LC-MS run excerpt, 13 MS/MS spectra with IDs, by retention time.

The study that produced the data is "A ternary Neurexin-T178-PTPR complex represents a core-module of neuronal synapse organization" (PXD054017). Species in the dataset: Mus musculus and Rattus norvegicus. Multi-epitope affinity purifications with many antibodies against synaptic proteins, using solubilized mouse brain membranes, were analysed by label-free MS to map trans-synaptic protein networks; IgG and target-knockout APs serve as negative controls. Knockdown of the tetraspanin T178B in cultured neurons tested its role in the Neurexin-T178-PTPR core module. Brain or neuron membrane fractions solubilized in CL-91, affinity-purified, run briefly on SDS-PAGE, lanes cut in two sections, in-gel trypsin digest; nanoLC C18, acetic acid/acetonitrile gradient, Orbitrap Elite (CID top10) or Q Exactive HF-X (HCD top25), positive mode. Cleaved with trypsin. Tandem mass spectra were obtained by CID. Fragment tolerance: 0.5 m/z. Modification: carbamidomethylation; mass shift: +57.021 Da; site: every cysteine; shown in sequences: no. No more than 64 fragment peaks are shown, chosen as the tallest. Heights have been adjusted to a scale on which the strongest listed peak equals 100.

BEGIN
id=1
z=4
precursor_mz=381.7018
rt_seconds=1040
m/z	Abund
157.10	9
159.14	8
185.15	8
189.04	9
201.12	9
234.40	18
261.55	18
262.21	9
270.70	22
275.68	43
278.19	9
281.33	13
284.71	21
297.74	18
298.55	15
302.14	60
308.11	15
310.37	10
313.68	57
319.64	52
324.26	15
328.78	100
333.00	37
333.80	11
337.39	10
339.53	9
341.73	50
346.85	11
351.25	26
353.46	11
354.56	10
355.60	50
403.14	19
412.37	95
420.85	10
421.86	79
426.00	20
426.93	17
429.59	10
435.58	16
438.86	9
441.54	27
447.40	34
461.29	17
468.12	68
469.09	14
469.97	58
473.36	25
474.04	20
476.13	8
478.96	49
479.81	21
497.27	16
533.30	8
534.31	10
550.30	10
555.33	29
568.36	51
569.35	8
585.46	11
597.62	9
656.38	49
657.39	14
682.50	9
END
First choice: SPKPSANSVTSPHSK
Confidence in the match: 99%
Could also be: none in contention
Bond coverage: 6 of 14; Precursor neutral mass: 1522.778 Da
Ions assigned: y5 at 555.33, y6 at 656.38, y6^2 at 328.78, y8^2 at 421.86, y9^2 at 478.96, y9^3 at 319.64, y13^3 at 447.40, b2 at 185.15, b5 at 497.27, b6 at 568.36, b6^2 at 284.71, b7^2 at 341.73, b6-H2O at 550.30, a2 or b3^2 at 157.10, b6 iso1 at 569.35, y6 iso1 at 657.39

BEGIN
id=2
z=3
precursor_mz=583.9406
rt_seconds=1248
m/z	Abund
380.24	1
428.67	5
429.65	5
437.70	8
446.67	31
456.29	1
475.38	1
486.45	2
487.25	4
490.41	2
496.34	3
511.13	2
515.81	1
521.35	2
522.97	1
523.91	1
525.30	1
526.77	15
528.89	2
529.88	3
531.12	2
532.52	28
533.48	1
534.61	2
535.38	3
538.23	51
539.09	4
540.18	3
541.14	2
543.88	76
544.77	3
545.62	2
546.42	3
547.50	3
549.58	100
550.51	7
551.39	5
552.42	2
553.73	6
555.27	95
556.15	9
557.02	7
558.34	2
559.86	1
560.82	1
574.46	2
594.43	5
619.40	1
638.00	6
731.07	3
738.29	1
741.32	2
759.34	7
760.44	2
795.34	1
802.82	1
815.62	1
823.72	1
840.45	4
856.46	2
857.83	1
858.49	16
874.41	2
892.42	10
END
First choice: TEGAQGSQVPGSSSNSTR
Confidence in the match: 90%
Could also be: none in contention
Bond coverage: 3 of 17; Organism: Mus musculus; Precursor neutral mass: 1748.800 Da
Ions assigned: y9 at 892.42, y9^2 at 446.67, y10^2 at 496.34, b5 at 487.25, b8 at 759.34, b9 at 858.49, y9-H2O at 874.41, b8 iso1 at 760.44

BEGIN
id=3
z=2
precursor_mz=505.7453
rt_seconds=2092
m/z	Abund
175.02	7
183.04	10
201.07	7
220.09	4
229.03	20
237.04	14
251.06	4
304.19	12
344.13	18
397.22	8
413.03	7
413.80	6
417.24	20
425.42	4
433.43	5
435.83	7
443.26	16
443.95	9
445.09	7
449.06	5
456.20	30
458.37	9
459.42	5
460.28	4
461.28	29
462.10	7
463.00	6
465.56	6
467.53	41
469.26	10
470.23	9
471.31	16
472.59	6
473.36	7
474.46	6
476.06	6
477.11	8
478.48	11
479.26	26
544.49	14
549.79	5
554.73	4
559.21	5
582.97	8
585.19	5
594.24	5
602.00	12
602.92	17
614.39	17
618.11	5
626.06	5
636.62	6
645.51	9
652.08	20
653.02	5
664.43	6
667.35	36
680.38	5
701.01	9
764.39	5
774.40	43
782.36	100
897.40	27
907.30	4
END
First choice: LDDYSLER
Confidence in the match: 99%
Could also be: none in contention
Bond coverage: 6 of 7; Precursor neutral mass: 1009.476 Da
Ions assigned: y1 at 175.02, y2 at 304.19, y3 at 417.24, y5 at 667.35, y6 at 782.36, y7 at 897.40, b2 at 229.03, b3 at 344.13, b5 at 594.24, y6-H2O at 764.39, a2 at 201.07, a4 at 479.26

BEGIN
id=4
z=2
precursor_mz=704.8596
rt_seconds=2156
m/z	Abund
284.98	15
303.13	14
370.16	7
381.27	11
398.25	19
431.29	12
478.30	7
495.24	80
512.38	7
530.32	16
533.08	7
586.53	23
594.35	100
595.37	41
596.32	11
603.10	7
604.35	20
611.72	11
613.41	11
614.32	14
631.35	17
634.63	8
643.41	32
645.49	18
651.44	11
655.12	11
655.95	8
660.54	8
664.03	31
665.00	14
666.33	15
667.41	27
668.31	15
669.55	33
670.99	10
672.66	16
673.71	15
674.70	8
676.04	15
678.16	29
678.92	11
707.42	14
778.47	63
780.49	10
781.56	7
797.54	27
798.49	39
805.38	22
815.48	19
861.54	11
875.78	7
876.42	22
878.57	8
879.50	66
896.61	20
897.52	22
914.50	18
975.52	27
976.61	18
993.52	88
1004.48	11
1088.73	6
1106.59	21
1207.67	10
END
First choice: SNTLNTAIVNM(ox)SK
Confidence in the match: 99%
Could also be: none in contention
Bond coverage: 9 of 12; Precursor neutral mass: 1407.705 Da
Ions assigned: y3 at 381.27, y4 at 495.24, y5 at 594.35, y6 at 707.42, y7 at 778.47, y8 at 879.50, y9 at 993.52, y10 at 1106.59, y11 at 1207.67, y11^2 at 604.35, b3 at 303.13, b5 at 530.32, b6 at 631.35, b8 at 815.48, b9 at 914.50, y4-NH3 at 478.30, y9-H2O at 975.52, y10-H2O at 1088.73, b4-H2O at 398.25, b5-H2O at 512.38, b6-H2O at 613.41, b6-NH3 at 614.32, b8-H2O at 797.54, b9-NH3 at 897.52, y5 iso1 at 595.37, y9-H2O iso1 at 976.61

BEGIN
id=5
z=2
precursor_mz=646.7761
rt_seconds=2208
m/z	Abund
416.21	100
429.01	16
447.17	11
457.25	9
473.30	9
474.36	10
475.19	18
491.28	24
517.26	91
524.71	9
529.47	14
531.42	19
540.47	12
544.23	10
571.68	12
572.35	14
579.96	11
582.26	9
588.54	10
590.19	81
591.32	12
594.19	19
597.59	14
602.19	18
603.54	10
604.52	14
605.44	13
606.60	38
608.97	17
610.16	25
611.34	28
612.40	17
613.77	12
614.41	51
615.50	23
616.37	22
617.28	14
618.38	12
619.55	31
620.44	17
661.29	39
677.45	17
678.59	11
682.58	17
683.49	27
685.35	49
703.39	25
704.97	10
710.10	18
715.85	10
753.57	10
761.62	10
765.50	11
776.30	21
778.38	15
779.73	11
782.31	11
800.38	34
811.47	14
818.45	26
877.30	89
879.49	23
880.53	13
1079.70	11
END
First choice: (pyro)-QDTFDADTPGSR
Confidence in the match: 99%
Could also be: none in contention
Bond coverage: 5 of 11; Precursor neutral mass: 1291.538 Da
Ions assigned: y4 at 416.21, y5 at 517.26, y7 at 703.39, y8 at 818.45, b4 at 475.19, b5 at 590.19, b6 at 661.29, b7 at 776.30, b8 at 877.30, b4-H2O at 457.25, a4 at 447.17, b5 iso1 at 591.32

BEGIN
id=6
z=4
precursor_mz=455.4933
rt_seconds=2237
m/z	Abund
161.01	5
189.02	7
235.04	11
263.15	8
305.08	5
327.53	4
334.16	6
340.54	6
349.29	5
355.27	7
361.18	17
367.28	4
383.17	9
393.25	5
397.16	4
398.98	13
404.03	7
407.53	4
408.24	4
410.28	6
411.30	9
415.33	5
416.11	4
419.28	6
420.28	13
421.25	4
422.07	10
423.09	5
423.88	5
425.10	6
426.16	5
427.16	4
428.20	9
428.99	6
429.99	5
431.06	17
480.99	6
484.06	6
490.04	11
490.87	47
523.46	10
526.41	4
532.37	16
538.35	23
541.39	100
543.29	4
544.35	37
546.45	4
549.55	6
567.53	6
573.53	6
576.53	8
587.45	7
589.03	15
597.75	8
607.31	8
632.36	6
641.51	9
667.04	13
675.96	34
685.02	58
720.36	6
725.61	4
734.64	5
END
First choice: TSYVSSLTSQSHPLRR
Confidence in the match: 99%
Could also be: none in contention
Bond coverage: 7 of 15; Precursor neutral mass: 1817.944 Da
Ions assigned: y4 at 541.39, y6^2 at 383.17, y8^2 at 490.87, y10^2 at 597.75, y10^3 at 398.98, y11^2 at 641.51, y11^3 at 428.20, y12^2 at 685.02, y14^3 at 544.35, b2 at 189.02, b5 at 538.35, b8^2 at 420.28, y9-H2O^2 at 532.37, y10-H2O^2 at 589.03, y12-H2O^2 at 675.96, b3-H2O at 334.16, b6-H2O at 607.31, b7-H2O at 720.36, b8-H2O^2 at 411.30

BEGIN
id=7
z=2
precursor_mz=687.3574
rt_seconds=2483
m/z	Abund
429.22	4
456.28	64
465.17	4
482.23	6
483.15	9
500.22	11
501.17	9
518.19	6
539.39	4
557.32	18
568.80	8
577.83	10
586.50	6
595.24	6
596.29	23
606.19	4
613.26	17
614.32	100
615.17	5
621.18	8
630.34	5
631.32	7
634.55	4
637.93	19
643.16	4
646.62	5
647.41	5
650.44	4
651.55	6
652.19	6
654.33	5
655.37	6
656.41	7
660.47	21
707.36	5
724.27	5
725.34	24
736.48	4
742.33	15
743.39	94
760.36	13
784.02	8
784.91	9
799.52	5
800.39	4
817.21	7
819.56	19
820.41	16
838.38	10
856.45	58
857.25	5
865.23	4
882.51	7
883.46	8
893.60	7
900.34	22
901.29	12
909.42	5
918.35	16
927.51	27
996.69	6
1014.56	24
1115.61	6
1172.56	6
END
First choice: NSGTSALEGTPLAR
Confidence in the match: 99%
Could also be: none in contention
Bond coverage: 10 of 13; Organism: Rattus norvegicus; Precursor neutral mass: 1372.700 Da
Ions assigned: y4 at 456.28, y5 at 557.32, y6 at 614.32, y7 at 743.39, y8 at 856.45, y9 at 927.51, y10 at 1014.56, y11 at 1115.61, y12 at 1172.56, y13^2 at 630.34, b6 at 518.19, b7 at 631.32, b8 at 760.36, b9 at 817.21, b10 at 918.35, y5-H2O at 539.39, y6-H2O at 596.29, y7-H2O at 725.34, y8-H2O at 838.38, y9-H2O at 909.42, y12-H2O^2 at 577.83, b5-H2O at 429.22, b6-H2O at 500.22, b7-H2O at 613.26, b8-H2O at 742.33, b10-H2O at 900.34, y6 iso1 at 615.17, b10-H2O iso1 at 901.29

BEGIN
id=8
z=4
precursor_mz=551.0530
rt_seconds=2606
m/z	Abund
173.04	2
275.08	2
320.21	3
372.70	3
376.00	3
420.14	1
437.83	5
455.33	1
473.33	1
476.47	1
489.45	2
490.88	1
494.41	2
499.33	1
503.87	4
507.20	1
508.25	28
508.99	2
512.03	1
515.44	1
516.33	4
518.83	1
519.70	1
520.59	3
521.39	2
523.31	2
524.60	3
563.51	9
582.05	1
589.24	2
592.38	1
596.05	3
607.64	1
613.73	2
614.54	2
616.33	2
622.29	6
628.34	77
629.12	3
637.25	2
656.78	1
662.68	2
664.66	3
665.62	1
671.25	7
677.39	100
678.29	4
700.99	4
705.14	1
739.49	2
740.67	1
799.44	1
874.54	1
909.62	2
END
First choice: TAFPSKLETTPTTSPLPERK
Confidence in the match: 90%
Could also be: none in contention
Bond coverage: 6 of 19; Precursor neutral mass: 2200.183 Da
Ions assigned: y10^2 at 563.51, y10^3 at 376.00, y11^2 at 613.73, y12^2 at 664.66, y17^3 at 628.34, y18^3 at 677.39, y19^3 at 700.99, b3 at 320.21

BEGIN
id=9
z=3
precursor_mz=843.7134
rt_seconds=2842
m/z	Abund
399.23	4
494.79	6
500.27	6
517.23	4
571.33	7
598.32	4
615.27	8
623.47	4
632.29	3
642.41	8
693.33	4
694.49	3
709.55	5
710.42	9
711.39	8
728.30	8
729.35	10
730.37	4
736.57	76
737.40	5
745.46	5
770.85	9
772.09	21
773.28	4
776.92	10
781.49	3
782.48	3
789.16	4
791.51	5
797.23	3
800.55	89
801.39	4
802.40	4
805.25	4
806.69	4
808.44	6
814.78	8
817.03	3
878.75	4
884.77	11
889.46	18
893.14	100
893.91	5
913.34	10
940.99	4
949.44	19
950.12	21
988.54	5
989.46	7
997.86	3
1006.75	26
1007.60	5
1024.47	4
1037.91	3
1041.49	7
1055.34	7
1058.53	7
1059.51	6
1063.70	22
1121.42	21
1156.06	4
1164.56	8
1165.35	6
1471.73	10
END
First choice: SNSDNNLNAGAPEWAVCSAATSHR
Confidence in the match: 99%
Could also be: none in contention
Bond coverage: 17 of 23; Precursor neutral mass: 2528.118 Da
Ions assigned: y3 at 399.23, y4 at 500.27, y5 at 571.33, y6 at 642.41, y7 at 729.35, y8 at 889.46, y9 at 988.54, y11^2 at 623.47, y13 at 1471.73, y13^2 at 736.57, y14^2 at 772.09, y15^2 at 800.55, y17^2 at 893.14, y18^2 at 949.44, y19^2 at 1006.75, y20^2 at 1063.70, y21^2 at 1121.42, y22^2 at 1164.56, y22^3 at 776.92, b6 at 632.29, b7 at 745.46, b11 at 1058.53, b6-NH3 at 615.27, b7-NH3 at 728.30, b9-NH3 at 913.34, y7 iso1 at 730.37

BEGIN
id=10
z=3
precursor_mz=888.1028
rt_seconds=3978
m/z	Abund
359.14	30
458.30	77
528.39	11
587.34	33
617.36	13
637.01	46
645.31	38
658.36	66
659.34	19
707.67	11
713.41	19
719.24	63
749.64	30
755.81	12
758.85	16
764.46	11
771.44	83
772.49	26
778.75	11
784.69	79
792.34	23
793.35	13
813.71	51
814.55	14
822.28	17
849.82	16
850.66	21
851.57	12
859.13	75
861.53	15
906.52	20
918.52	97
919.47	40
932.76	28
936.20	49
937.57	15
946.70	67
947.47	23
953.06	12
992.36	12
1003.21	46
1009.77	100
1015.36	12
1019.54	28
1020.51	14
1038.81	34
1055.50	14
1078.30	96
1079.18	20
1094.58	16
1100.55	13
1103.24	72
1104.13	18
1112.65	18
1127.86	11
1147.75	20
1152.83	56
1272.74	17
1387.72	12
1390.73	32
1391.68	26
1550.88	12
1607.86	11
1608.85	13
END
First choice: (pyro)-QSLPVHFNIQQDCGHFLAEVPSR
Confidence in the match: 99%
Could also be: none in contention
Bond coverage: 18 of 22; Organism: Mus musculus; Precursor neutral mass: 2661.287 Da
Ions assigned: y3 at 359.14, y4 at 458.30, y5 at 587.34, y6 at 658.36, y7 at 771.44, y8 at 918.52, y9 at 1055.50, y9^2 at 528.39, y10 at 1112.65, y11 at 1272.74, y11^2 at 637.01, y12 at 1387.72, y13^2 at 758.85, y16^2 at 936.20, y17^2 at 1009.77, y18^2 at 1078.30, y18^3 at 719.24, y19^2 at 1127.86, y20^3 at 784.69, b6 at 645.31, b7 at 792.34, b8 at 906.52, b9 at 1019.54, b10 at 1147.75, b12 at 1390.73, b14 at 1607.86, b16^2 at 946.70, b17^2 at 1003.21, b18^2 at 1038.81, b19^2 at 1103.24, b20^2 at 1152.83, b16-H2O^2 at 937.57, a6 at 617.36, a7 at 764.46, y14^2 or y21^3 at 822.28, y6 iso1 at 659.34, y7 iso1 at 772.49, b7 iso1 at 793.35, y8 iso1 at 919.47, b9 iso1 at 1020.51, b12 iso1 at 1391.68, b14 iso1 at 1608.85

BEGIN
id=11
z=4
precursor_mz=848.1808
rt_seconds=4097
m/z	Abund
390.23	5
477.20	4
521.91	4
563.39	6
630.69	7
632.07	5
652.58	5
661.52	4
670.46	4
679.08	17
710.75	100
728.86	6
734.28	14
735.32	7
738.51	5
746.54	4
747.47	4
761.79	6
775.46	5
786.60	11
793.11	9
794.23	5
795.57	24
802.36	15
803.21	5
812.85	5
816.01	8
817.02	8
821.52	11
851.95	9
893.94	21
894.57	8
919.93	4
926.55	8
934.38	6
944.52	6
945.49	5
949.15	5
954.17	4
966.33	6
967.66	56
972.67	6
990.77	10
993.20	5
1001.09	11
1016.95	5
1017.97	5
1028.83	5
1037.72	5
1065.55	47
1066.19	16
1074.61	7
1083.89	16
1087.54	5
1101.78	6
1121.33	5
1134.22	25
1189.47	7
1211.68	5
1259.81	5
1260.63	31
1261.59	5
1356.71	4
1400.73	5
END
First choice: SSPTGGAGGSADPFAPVFVPPHPGISGGLGGALSGASR
Confidence in the match: 90%
Could also be: none in contention
Bond coverage: 14 of 37; Organism: Mus musculus; Precursor neutral mass: 3388.694 Da
Ions assigned: y4 at 390.23, y5 at 477.20, y7 at 661.52, y9 at 775.46, y15 at 1259.81, y16 at 1356.71, y16^2 at 679.08, y17^2 at 747.47, y20^2 at 893.94, y21^2 at 967.66, y23^2 at 1065.55, y23^3 at 710.75, y26^3 at 816.01, b14 at 1189.47, b15 at 1260.63, b19^2 at 851.95, b21^2 at 949.15, b23^2 at 1066.19, b32^2 at 1400.73, a11 or b18^2 at 802.36, b15 iso1 at 1261.59

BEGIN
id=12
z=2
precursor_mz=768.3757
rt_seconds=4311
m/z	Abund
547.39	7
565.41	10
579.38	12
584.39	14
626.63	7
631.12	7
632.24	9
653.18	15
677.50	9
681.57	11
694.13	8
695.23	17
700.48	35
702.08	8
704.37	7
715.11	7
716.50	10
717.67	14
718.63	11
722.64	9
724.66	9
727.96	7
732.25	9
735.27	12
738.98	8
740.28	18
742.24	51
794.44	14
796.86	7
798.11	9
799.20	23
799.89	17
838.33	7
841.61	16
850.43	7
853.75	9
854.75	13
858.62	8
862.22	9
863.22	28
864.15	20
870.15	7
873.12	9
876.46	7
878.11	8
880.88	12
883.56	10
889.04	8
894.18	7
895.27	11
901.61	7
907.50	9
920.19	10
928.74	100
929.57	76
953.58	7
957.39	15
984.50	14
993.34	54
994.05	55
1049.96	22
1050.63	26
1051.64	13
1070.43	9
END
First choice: (pyro)-QEDEPIVYLGSFR
Confidence in the match: 90%
Could also be: none in contention
Bond coverage: 4 of 12; Organism: Mus musculus; Precursor neutral mass: 1534.737 Da
Ions assigned: y5 at 579.38, y6 at 742.24, y7 at 841.61, b6 at 695.23, b7 at 794.44, b8 at 957.39, b9 at 1070.43

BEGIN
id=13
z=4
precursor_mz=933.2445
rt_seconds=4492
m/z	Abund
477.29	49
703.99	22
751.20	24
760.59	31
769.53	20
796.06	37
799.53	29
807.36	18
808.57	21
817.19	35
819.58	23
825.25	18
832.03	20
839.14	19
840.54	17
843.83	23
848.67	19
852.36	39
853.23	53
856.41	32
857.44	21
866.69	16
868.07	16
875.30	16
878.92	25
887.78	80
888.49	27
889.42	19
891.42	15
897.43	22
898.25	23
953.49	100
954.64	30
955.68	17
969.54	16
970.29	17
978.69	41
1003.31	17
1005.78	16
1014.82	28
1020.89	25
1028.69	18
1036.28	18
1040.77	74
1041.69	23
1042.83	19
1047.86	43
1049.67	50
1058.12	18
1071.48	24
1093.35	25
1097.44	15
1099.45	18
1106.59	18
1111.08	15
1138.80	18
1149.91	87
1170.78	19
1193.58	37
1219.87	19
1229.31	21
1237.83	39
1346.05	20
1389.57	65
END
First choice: TVYQMALNKLDEILAAAQQTISASESPGPGGLASLGK
Confidence in the match: 90%
Could also be: none in contention
Bond coverage: 12 of 36; Precursor neutral mass: 3728.949 Da
Ions assigned: y9 at 799.53, y10 at 856.41, y11 at 953.49, y11^2 at 477.29, y12 at 1040.77, y19^2 at 878.92, y21^2 at 978.69, b7 at 807.36, b12^2 at 703.99, b13^2 at 760.59, b14^2 at 817.19, b15^2 at 852.36, b23^2 at 1237.83, b25^2 at 1346.05, b26^2 at 1389.57, b20-H2O^2 at 1093.35, b21-H2O^2 at 1149.91, b9 or y23^2 at 1049.67, y10 iso1 at 857.44, y11 iso1 at 954.64, y12 iso1 at 1041.69